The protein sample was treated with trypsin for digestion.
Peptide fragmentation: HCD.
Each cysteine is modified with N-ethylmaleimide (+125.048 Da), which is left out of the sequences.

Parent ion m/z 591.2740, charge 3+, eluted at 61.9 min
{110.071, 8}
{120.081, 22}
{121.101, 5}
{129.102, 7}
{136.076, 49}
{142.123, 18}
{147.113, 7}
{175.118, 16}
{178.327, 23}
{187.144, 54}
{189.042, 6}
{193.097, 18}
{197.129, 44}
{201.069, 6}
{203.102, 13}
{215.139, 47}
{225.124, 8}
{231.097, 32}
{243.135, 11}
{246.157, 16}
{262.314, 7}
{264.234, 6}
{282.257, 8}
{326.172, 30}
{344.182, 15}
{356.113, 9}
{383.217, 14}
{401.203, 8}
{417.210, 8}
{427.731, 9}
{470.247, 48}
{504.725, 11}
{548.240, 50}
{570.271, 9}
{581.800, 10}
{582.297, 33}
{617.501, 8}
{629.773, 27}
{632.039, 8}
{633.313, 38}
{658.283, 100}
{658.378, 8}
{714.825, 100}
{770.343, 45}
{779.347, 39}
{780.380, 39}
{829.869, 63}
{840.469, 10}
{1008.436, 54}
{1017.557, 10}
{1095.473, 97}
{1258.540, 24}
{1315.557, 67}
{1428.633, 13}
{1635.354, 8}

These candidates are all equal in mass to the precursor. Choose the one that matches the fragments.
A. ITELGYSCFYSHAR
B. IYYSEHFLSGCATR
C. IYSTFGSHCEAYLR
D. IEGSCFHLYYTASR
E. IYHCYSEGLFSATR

Answer: A, ITELGYSCFYSHAR. Matching the b and y ions to the spectrum gives 20 for A, 2 for B, 3 for C, 3 for D and 2 for E.

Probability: 99%
Ion assignments: y1 (175.118); y2 (246.157); y3 (383.217); y4 (470.247); y5 (633.313); y6 (780.380); y7 (1008.436); y7(2+) (504.725); y8 (1095.473); y8(2+) (548.240); y9 (1258.540); y9(2+) (629.773); y10 (1315.557); y10(2+) (658.283); y11 (1428.633); y11(2+) (714.825); y12(2+) (779.347); y13(2+) (829.869); b2 (215.139); b3 (344.182); y12-H2O(2+) (770.343); b2-H2O (197.129); b3-H2O (326.172); a2 (187.144); internal-TE-CO (203.102); internal-EL-H2O (225.124); internal-TE (231.097); internal-EL (243.135); internal-TELG (401.203); H immonium (110.071); F immonium (120.081); Y immonium (136.076)